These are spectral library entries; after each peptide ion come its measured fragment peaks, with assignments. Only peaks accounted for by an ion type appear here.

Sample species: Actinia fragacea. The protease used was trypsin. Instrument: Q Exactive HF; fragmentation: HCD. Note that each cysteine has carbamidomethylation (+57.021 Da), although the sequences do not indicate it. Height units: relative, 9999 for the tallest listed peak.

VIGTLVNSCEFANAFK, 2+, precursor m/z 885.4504
```
(120.081, 2795) <imm F>
(129.103, 1586) <y1-H2O>
(147.113, 1340) <y1>
(185.165, 9003) <a2>
(213.160, 5229) <b2>
(215.140, 1091) <int. TL>
(254.150, 4587) <int. IGT-H2O>
(270.182, 1471) <b3>
(272.160, 2622) <int. IGT>
(294.182, 1859) <y2>
(343.234, 1387) <a4>
(353.219, 3527) <b4-H2O>
(365.219, 1041) <y3>
(371.229, 5156) <b4>
(385.245, 1121) <int. IGTL>
(456.318, 1427) <a5>
(466.303, 2001) <b5-H2O>
(479.261, 2627) <y4>
(484.312, 2115) <b5>
(550.299, 2629) <y5>
(697.367, 2248) <y6>
(826.410, 1116) <y7>
(986.440, 2300) <y8>
(1073.470, 4343) <y9>
(1170.489, 1882) <y10-NH3>
(1187.514, 9999) <y10>
(1269.557, 948) <y11-NH3>
(1286.584, 6845) <y11>
(1399.666, 2162) <y12>
(1557.735, 3322) <y14>
```
Reliability: confident

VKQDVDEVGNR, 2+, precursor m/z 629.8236
```
(175.119, 2079) <y1>
(228.171, 3168) <b2>
(346.184, 1555) <y3>
(356.229, 1998) <b3>
(445.252, 1489) <y4>
(471.259, 985) <b4>
(507.237, 1117) <y9-H2O^2>
(574.295, 2573) <y5>
(580.289, 4187) <y10^2>
(689.320, 3533) <y6>
(788.389, 3012) <y7>
(903.409, 5382) <y8>
(1013.461, 1497) <y9-H2O>
(1014.452, 4051) <y9-NH3>
(1031.474, 9999) <y9>
```
Reliability: confident

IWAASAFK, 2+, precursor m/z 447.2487
```
(120.081, 8598) <imm F>
(129.103, 6708) <y1-H2O>
(130.087, 3381) <y1-NH3>
(147.113, 5405) <y1>
(159.092, 4502) <imm W>
(212.103, 1343) <int. AAS-H2O>
(230.114, 1221) <int. AAS>
(272.176, 3916) <a2>
(294.182, 4492) <y2>
(300.171, 2282) <b2>
(301.151, 1376) <int. AASA>
(365.219, 1466) <y3>
(382.193, 1307) <y7-NH3^2>
(452.251, 2641) <y4>
(523.287, 2275) <y5>
(594.324, 9999) <y6>
(780.404, 5019) <y7>
```
Reliability: confident